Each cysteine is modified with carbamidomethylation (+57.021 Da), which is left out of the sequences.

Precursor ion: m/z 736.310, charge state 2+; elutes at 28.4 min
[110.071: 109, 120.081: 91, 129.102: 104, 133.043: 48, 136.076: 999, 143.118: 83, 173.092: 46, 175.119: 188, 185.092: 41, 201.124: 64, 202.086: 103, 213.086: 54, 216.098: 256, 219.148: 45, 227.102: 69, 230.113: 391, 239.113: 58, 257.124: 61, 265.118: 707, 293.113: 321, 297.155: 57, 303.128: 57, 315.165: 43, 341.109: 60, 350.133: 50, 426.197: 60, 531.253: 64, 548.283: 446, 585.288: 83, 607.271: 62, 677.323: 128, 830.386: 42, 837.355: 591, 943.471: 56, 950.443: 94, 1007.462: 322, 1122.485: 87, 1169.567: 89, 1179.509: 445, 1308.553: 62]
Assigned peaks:
175.119 y1 +R
548.283 y4 +PFE
677.323 y5 +E
837.355 y6 +C
950.443 y7 +I
1007.462 y8 +G
1122.485 y9 +D
1179.509 y10 +G
1308.553 y11 +E
293.113 b2 +YE
350.133 b3 +G
531.253 y4-NH3
265.118 a2
227.102 EP internal
120.081 immonium F
133.043 immonium C(cam)
136.076 immonium Y
Proposed sequence: YEGDGICEPFER (confident)
Modified residues: only the fixed ones; Elemental formula: C63H90N16O23S; Calculated mass: 1470.6085 Da; Matched intensity: 70%; Source protein: Pappalysin-2 (PAPPA2, Q9BXP8); Observed mass: 1470.605 Da; Residues whose order the peaks leave open: P9-E11

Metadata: The sample is from Homo sapiens. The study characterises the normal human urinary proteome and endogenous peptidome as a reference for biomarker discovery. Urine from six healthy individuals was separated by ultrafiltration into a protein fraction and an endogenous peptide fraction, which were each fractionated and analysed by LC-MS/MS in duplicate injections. Experimental condition: material: urine; clinical group: healthy; extract: protein fraction (ultrafiltration retentate, digested); fraction: fraction 3-5; method: LC-MS/MS, Q Exactive. Fragmentation | HCD.